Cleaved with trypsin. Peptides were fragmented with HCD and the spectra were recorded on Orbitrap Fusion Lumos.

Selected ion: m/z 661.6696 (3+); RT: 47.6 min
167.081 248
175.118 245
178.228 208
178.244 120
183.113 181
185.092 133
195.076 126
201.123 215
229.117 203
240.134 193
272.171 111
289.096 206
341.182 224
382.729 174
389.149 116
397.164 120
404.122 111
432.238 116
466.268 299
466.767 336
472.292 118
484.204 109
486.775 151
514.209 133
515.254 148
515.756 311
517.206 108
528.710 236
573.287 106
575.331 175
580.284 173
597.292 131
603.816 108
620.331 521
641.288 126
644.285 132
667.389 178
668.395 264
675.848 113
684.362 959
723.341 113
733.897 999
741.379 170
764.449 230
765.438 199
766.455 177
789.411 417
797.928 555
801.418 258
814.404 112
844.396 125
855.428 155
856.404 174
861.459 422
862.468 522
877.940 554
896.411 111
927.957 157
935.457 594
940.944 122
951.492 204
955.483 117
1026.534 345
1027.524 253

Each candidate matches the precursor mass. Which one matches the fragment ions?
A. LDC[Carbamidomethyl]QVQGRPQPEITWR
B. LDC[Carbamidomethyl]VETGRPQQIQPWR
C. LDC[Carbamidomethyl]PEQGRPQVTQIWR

A, which is LDC[Carbamidomethyl]QVQGRPQPEITWR.

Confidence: very high
Fragment ions:
y1	175.12
a2	201.12
b2	229.12
internal C[Carbamidomethyl]Q	289.10
b3	389.15
internal DC[Carbamidomethyl]Q	404.12
b4	517.21
y4	575.33
y10^2	620.33
y11-NH3^2	675.85
y11^2	684.36
y12^2	733.90
y13-NH3^2	789.41
y13^2	797.93
y6	801.42
y14^2	877.94
b15-NH3^2	896.41
y15^2	935.46
y8	1026.53